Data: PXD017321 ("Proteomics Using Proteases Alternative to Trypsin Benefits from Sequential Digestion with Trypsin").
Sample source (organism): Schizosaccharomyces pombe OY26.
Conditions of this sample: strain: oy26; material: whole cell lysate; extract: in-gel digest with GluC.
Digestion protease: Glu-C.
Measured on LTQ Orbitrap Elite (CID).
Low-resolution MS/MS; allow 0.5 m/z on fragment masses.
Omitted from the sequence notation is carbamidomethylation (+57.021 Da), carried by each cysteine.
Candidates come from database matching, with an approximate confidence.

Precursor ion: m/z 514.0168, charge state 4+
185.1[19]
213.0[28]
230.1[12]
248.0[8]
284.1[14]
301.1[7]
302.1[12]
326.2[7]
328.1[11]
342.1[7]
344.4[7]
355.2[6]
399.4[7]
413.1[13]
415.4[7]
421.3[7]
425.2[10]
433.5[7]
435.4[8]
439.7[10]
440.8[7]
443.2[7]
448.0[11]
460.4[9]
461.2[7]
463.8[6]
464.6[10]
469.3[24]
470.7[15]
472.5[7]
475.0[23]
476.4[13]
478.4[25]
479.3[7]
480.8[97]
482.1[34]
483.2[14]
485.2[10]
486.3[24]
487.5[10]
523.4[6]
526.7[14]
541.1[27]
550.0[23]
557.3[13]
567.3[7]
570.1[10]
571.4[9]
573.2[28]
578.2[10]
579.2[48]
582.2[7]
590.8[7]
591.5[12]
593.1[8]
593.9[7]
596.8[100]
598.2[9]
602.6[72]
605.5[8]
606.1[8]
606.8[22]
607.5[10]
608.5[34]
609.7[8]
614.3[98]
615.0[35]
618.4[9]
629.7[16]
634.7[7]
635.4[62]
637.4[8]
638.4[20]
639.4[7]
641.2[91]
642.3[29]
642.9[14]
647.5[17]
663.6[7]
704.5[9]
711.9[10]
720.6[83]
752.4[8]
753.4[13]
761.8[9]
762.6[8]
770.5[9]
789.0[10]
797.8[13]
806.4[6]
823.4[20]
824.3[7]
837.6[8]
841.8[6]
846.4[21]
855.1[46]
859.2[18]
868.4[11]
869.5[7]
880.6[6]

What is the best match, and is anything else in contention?
LVDWGKAVASANARPPTADN 0.99

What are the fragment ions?
mz,ion
248.0,y2
614.3,y6
557.3,y11^2
213.0,b2
328.1,b3
571.4,b5
435.4,b8^2
550.0,b11^2
606.8,b12^2
720.6,b14^2
480.8,b14^3
579.2,b17^3
641.2,b19^3
230.1,y2-H2O
301.1,y3-H2O
823.4,y8-H2O
185.1,a2
752.4,b7-H2O or y7-H2O
753.4,b7-NH3 or y7-NH3
824.3,y8-H2O+i